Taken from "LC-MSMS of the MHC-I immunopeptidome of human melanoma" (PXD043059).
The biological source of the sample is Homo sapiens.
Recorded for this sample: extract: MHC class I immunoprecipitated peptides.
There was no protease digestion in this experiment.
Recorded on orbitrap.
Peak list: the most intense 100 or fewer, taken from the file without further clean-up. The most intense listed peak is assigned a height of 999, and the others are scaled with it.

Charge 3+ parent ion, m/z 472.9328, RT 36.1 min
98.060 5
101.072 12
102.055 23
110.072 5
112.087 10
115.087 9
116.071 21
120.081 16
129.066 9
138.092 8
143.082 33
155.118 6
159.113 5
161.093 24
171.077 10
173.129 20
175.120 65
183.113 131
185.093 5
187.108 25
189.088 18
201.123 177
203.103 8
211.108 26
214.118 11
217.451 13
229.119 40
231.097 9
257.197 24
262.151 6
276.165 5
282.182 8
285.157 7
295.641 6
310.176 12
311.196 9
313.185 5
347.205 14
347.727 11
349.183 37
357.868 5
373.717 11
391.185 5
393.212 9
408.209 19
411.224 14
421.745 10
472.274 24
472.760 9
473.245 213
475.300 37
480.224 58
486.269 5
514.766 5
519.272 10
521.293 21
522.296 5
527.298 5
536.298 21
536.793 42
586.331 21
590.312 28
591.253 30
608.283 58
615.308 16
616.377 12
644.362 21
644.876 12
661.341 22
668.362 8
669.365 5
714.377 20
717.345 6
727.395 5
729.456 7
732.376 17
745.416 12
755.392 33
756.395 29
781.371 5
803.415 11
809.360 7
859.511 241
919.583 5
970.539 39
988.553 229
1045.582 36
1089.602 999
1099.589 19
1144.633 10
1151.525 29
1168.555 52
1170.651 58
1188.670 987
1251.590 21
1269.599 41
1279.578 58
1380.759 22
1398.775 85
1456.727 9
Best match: EVVTEIRDKATR 0.99
Mods: none; Formula: C59H105N19O21; Error: +2.3 ppm; Share of listed intensity explained: 65%; Backbone bonds with an ion: 9 of 11; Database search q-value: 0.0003; Protein match: RNA-binding protein NOB1 (NOB1, Q9ULX3); Residues: 32-43; Measured neutral mass: 1415.777 Da; Residues whose order the peaks leave open: E1-V2, R7-D8
Explained peaks: 1089.60 is y9, 1188.67 is y10, 859.51 is y7, 988.55 is y8, 201.12 is a2, 175.12 is y1, 1170.65 is y10-H2O, 536.79 is y9-NH3 2+, 229.12 is b2, 970.54 is y8-H2O, 475.30 is y4, 211.11 is b2-H2O, 102.06 is a1, 536.30 is y9-H2O 2+, 586.33 is y10-NH3 2+, 347.21 is y3, 411.22 is b4-H2O, 310.18 is b3-H2O, 373.72 is y6 2+, 421.75 is y7-NH3 2+, 112.09 is imm R-NH3, 231.10 is TE internal, 203.10 is TE-CO internal, 486.27 is y8-NH3 2+, 276.17 is y2
Probably mixed in: STSFISSSK, charge 2, m/z 472.24; its peaks: 189.09 is b2, 408.21 is y4, 521.29 is y5, 668.36 is y6, 755.39 is y7